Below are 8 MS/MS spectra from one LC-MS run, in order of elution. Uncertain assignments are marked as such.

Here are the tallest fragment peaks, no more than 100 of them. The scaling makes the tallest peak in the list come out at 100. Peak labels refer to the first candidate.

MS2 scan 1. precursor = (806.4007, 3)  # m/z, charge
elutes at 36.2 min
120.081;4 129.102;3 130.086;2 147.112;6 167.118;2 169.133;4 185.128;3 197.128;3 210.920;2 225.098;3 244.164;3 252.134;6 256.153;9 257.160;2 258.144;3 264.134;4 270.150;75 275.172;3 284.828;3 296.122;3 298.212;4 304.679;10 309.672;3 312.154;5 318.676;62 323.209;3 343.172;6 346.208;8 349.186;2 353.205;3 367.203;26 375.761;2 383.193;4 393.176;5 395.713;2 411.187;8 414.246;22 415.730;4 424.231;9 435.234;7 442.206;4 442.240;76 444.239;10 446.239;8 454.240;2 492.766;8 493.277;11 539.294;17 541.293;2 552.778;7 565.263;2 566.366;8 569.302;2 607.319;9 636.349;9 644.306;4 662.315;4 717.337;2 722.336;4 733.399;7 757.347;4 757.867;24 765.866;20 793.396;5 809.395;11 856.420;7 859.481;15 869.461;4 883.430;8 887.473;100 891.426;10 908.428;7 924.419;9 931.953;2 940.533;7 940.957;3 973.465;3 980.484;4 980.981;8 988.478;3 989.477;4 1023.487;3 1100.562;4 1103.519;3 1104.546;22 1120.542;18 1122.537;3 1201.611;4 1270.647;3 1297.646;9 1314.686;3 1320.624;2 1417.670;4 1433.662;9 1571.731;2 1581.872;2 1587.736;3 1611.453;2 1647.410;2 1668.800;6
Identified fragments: 147.112 [y1 +K], 275.172 [y2 +Q], 346.208 [y3 +A], 493.277 [y4 +F], 607.319 [y5 +N], 809.395 [y6 +W[Oxidation]], 924.419 [y7 +D], 1023.487 [y8 +V], 1120.542 [y9 +P], 1433.662 [y12 +PSE], 717.337 [y12(2+)], 765.866 [y13(2+) +P], 1587.736 [y14 +G], 891.426 [y16(2+) +PP], 988.478 [y18(2+) +PP], 343.172 [b3 +ERG], 442.240 [b4 +V], 539.294 [b5 +P], 270.150 [b5(2+)], 636.349 [b6 +P], 318.676 [b6(2+)], 733.399 [b7 +P], 367.203 [b7(2+)], 415.730 [b8(2+) +P], 887.473 [b9 +G], 444.239 [b9(2+)], 492.766 [b10(2+) +P], 541.293 [b11(2+) +P], 1297.646 [b13 +SE], 129.102 [y1-H2O], 130.086 [y1-NH3], 257.160 [y2-H2O], 258.144 [y2-NH3], 1103.519 [y9-NH3], 757.347 [y13-NH3(2+)], 424.231 [b4-H2O], 309.672 [b6-H2O(2+)], 869.461 [b9-H2O], 435.234 [b9-H2O(2+)], 414.246 [a4], 859.481 [a9], 169.133 [int. VP-CO], 197.128 [int. VP], 252.134 [int. PPG], 312.154 [int. PVD], 349.186 [int. PPPG], 411.187 [int. PPSE], 446.239 [int. PPPPG], 565.263 [int. PGPPSE], 120.081 [F immonium]
Rank 1: ERGVPPPPGPPSEPVDW[Oxidation]NFAQK, 70%; or something unlisted, 30%
Precursor neutral mass: 2416.180 Da

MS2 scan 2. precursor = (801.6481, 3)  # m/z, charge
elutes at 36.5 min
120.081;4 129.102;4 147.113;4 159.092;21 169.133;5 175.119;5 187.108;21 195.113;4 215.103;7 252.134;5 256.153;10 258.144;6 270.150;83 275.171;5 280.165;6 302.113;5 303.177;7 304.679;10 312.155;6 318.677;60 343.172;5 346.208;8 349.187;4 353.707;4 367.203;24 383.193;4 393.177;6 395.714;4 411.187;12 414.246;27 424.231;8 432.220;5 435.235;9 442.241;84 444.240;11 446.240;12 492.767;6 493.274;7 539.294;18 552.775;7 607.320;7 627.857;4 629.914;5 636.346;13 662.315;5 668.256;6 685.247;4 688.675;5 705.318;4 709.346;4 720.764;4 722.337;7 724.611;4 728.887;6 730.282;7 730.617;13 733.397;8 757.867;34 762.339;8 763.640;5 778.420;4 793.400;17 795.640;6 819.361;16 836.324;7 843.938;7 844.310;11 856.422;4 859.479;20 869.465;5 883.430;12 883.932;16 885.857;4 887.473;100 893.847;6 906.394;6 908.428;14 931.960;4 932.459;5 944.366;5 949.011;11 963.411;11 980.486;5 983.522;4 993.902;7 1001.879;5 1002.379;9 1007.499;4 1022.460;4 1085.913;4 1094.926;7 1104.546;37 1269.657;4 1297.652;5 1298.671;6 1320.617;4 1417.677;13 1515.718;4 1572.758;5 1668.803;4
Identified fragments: 175.119 [y1 +R], 303.177 [y3 +GA], 432.220 [y4 +E], 705.318 [y7 +GSE], 762.339 [y8 +G], 819.361 [y9 +G], 906.394 [y10 +S], 963.411 [y11 +G], 844.310 [y19(2+)], 893.847 [y20(2+) +V], 944.366 [y21(2+) +T], 1001.879 [y22(2+) +D], 668.256 [y22(3+)], 1094.926 [y23(2+) +W], 730.282 [y23(3+)], 215.103 [b2 +DV], 1085.913 [y23-H2O(2+)], 187.108 [a2], 795.640 [precursor-H2O(3+)], 159.092 [W immonium], 730.617 [y23(3+) iso1], 1002.379 [y22(2+) iso1]
Rank 1: DVWDTVGEEEGGGAGSGGGSEEGAR with a calcium ion in place of two protons (+37.947 Da) (unlocalised), 40%; or something unlisted, 60%
Precursor neutral mass: 2401.922 Da

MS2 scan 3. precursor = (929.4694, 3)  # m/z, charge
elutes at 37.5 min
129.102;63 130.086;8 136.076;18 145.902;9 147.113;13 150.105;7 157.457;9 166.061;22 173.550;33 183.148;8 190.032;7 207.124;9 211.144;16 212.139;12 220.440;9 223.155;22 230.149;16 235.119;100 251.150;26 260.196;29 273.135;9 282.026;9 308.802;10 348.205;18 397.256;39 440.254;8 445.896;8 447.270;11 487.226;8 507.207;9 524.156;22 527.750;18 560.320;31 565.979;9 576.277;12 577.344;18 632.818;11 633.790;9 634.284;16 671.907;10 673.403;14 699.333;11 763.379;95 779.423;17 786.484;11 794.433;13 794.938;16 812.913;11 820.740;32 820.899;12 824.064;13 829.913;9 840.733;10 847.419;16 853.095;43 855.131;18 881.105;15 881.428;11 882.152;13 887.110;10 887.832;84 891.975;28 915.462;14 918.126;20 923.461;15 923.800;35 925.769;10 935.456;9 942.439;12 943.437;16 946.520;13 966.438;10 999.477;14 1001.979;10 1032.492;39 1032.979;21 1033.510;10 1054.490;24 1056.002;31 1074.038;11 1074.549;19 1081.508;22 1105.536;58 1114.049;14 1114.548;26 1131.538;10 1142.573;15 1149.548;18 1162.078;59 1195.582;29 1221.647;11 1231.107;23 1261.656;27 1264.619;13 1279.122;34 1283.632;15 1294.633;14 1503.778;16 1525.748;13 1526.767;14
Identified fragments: 147.113 [y1 +K], 260.196 [y2 +I], 397.256 [y3 +H], 560.320 [y4 +Y], 673.403 [y5 +L], 786.484 [y6 +L], 946.520 [y7 +C[Carbamidomethyl]], 1525.748 [y12], 763.379 [y12(2+)], 820.899 [y13(2+) +D], 942.439 [y15(2+) +NE], 1056.002 [y17(2+) +NL], 1105.536 [y18(2+) +V], 1162.078 [y19(2+) +L], 820.740 [y20(3+) +H], 1279.122 [y21(2+) +P], 853.095 [y21(3+)], 230.149 [b2 +KT], 577.344 [b5 +PHL], 1261.656 [b11], 1114.049 [b19(2+)], 1195.582 [b20(2+) +Y], 129.102 [y1-H2O], 130.086 [y1-NH3], 212.139 [b2-H2O], 923.461 [precursor-H2O(3+)], 923.800 [precursor-NH3(3+)], 348.205 [int. PHL], 447.270 [int. PHLV], 136.076 [Y immonium], 1114.548 [b19(2+) iso1]
Rank 1: KTPHLVNLNEDPLMSEC[Carbamidomethyl]LLYHIK with a sodium ion in place of a proton (+21.982 Da); the site is not settled, 90%
Precursor neutral mass: 2785.386 Da

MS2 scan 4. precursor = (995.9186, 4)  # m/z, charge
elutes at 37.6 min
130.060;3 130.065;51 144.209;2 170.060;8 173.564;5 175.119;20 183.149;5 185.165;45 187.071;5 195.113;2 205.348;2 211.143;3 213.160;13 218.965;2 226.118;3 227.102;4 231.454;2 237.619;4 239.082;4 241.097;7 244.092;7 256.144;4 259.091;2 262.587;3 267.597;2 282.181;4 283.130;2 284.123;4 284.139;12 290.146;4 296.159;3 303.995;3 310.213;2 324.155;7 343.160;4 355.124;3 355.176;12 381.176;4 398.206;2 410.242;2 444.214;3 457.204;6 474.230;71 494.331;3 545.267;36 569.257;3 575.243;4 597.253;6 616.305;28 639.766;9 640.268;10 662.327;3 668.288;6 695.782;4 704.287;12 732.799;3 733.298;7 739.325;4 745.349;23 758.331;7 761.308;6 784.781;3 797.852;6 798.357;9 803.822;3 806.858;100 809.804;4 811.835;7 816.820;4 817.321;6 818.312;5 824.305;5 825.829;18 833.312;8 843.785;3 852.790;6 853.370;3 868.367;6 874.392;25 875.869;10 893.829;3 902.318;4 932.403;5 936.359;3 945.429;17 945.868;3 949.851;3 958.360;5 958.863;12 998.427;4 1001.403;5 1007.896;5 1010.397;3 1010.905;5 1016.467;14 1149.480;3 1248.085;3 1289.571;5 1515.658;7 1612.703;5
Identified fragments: 175.119 [y1 +R], 290.146 [y2 +D], 474.230 [y4 +PS], 237.619 [y4(2+)], 545.267 [y5 +A], 616.305 [y6 +A], 745.349 [y7 +E], 874.392 [y8 +E], 945.429 [y9 +A], 1016.467 [y10 +A], 1289.571 [y13 +GSE], 1515.658 [y15 +PE], 758.331 [y15(2+)], 1612.703 [y16 +P], 806.858 [y16(2+)], 213.160 [b2 +VI], 310.213 [b3 +P], 494.331 [b5 +LA], 958.360 [b17(2+)], 1007.896 [b18(2+) +V], 457.204 [y4-NH3], 797.852 [y16-H2O(2+)], 949.851 [b17-NH3(2+)], 185.165 [a2], 183.149 [int. IP-CO], 187.071 [int. EG], 195.113 [int. PP], 211.143 [int. IP], 227.102 [int. PE], 244.092 [int. EN], 256.144 [int. PW-CO], 259.091 [int. EE], 282.181 [int. PLA], 284.123 [int. PEG], 284.139 [int. PW], 324.155 [int. PPE], 343.160 [int. GGEV], 355.176 [int. PWA], 381.176 [int. PPEG], 410.242 [int. PLAQ], 597.253 [int. PPEGSE], 798.357 [y16-H2O(2+) iso1]
Rank 1: VIPLAQDHEDENEEGGEVPWAPPEGSEAAEEAAPSDR + an iron(III) ion in place of three protons (+52.911 Da) (site open), 90%
Precursor neutral mass: 3979.645 Da

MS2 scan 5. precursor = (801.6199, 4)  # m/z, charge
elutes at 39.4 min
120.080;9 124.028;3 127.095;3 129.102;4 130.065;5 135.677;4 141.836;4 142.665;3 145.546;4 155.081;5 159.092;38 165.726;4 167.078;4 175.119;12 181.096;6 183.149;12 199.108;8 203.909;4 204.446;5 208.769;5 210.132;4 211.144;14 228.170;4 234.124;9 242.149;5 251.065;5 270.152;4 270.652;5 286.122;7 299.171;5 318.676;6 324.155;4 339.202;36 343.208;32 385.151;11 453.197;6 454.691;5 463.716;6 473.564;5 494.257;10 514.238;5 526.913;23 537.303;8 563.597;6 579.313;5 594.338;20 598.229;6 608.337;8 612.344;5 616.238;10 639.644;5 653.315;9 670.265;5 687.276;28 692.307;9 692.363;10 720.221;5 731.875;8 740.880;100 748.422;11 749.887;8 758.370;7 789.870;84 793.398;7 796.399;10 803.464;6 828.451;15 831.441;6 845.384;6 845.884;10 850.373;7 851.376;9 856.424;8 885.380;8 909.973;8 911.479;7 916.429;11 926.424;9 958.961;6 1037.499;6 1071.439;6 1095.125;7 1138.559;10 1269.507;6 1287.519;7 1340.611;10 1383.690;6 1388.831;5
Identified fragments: 175.119 [y1 +R], 343.208 [y3 +PA], 692.307 [y6 +PAT[Phospho]], 926.424 [y8 +PH], 463.716 [y8(2+)], 514.238 [y9(2+) +T], 789.870 [y14(2+)], 526.913 [y14(3+)], 958.961 [y17(2+) +PLQ], 639.644 [y17(3+)], 1287.519 [b13], 1340.611 [b26(2+)], 594.338 [y6-H3PO4], 828.451 [y8-H3PO4], 579.313 [y11-H3PO4(2+)], 1383.690 [y13-H3PO4], 692.363 [y13-H3PO4(2+)], 740.880 [y14-H3PO4(2+)], 845.384 [y15-NH3(2+)], 909.973 [y17-H3PO4(2+)], 385.151 [b3-H2O], 670.265 [b6-H2O], 1269.507 [b13-H2O], 155.081 [int. PG], 181.096 [int. PT-H2O], 183.149 [int. PL-CO], 199.108 [int. PT], 211.144 [int. PL], 242.149 [int. LQ], 286.122 [int. PGM], 324.155 [int. PPE], 339.202 [int. PLQ], 453.197 [int. PPEE], 537.303 [int. PTPLQ], 653.315 [int. PPEEVT], 159.092 [W immonium], 845.884 [y15-NH3(2+) iso1]
Rank 1: ESWPGMGSGEAPTPLQPPEEVTPHPAT[Phospho]PAR, 85%; or something unlisted, 15%
Elemental formula: C137H208N37O48PS; Precursor mass error: +2.3 ppm; Share of listed intensity explained: 63%; Bonds covered: 8 of 29; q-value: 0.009; Precursor neutral mass: 3202.450 Da

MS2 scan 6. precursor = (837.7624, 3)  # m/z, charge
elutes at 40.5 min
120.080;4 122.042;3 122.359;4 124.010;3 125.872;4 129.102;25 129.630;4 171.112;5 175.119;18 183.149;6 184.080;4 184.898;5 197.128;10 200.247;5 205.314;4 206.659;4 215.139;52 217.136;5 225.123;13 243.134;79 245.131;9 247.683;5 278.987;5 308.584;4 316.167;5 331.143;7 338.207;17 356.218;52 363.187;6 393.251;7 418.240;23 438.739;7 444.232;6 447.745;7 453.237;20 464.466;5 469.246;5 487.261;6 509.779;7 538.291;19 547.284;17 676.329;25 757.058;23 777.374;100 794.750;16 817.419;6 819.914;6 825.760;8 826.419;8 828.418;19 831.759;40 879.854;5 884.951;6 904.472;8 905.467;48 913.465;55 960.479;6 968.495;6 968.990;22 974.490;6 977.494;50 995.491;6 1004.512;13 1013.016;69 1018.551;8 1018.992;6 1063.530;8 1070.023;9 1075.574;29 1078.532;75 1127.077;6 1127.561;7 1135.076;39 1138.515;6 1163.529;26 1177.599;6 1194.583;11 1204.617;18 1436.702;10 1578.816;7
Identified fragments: no ion series assigned
Rank 1: not identified
Precursor neutral mass: 2510.265 Da

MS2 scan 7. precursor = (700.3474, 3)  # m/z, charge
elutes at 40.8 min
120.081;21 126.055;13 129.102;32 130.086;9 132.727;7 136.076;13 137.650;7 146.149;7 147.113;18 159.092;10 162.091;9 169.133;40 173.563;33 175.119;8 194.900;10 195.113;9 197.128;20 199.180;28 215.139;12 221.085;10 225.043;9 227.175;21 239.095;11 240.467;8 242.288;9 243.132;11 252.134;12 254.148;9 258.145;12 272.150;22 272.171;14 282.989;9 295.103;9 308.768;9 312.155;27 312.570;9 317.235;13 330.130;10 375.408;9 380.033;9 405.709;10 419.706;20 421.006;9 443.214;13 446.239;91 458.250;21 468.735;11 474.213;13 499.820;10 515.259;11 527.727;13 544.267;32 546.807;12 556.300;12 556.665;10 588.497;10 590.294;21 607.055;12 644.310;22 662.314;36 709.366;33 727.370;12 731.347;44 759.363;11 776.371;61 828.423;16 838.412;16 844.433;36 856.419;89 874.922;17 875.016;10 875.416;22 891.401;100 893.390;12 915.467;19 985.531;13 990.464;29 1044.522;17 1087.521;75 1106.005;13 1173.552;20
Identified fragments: 147.113 [y1 +K], 258.145 [y2 +Q[Ammonia-loss]], 590.294 [y5 +NFA], 776.371 [y6 +W], 891.401 [y7 +D], 990.464 [y8 +V], 1087.521 [y9 +P], 544.267 [y9(2+)], 874.922 [y16(2+)], 254.148 [b3 +GVP], 130.086 [y1-NH3], 312.155 [y3-NH3], 129.102 [a2], 252.134 [int. PPG], 446.239 [int. PPPPG], 120.081 [F immonium], 159.092 [W immonium], 875.416 [y16(2+) iso1]
Rank 1: GVPPPPGPPSEPVDWNFAQ[Ammonia-loss]K, 30%; or GVPPPPGPPSEPVDWN[Ammonia-loss]FAQK, 10%; or something unlisted, 60%
Precursor neutral mass: 2098.020 Da

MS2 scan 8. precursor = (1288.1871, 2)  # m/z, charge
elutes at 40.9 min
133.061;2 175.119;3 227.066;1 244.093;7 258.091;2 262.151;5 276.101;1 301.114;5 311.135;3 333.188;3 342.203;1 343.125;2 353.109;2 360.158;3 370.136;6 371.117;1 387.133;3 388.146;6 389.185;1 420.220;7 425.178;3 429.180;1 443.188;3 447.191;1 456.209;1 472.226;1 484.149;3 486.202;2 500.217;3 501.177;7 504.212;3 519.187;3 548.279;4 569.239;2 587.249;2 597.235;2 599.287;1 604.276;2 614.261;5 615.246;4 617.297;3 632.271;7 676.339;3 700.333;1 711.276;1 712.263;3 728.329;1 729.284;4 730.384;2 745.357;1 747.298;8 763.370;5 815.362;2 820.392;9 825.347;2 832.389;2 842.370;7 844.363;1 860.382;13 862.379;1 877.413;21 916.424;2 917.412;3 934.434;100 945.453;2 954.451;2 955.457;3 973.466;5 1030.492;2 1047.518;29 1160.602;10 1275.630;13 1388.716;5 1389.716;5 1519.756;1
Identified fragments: 175.119 [y1 +R], 820.392 [b7], 934.434 [b8 +N], 1047.518 [b9 +L], 1160.602 [b10 +I], 916.424 [b8-H2O], 917.412 [b8-NH3], 1030.492 [b9-NH3]
Rank 1: M[Oxidation]ARTAIC[Carbamidomethyl]NLILGNPPSKVYGNIR with an M+1 precursor, 60%; or something unlisted, 40%
Precursor neutral mass: 2574.360 Da (M+1 peak)

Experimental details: The origin of the sample is Homo sapiens. Purified KIF1C-GFP (with or without PTPN21-FERM) crosslinked with BS3 or EDC/sulfo-NHS, quenched, reduced, alkylated, trypsin digested, C18 stage-tip desalted; nano LC-MS/MS on Orbitrap Fusion, HCD, top speed mode. The sample: material: purified recombinant KIF1C-GFP; treatment: none (KIF1C alone); salt: 500 mM NaCl. Proteolysis: trypsin. MS/MS acquired on Orbitrap Fusion.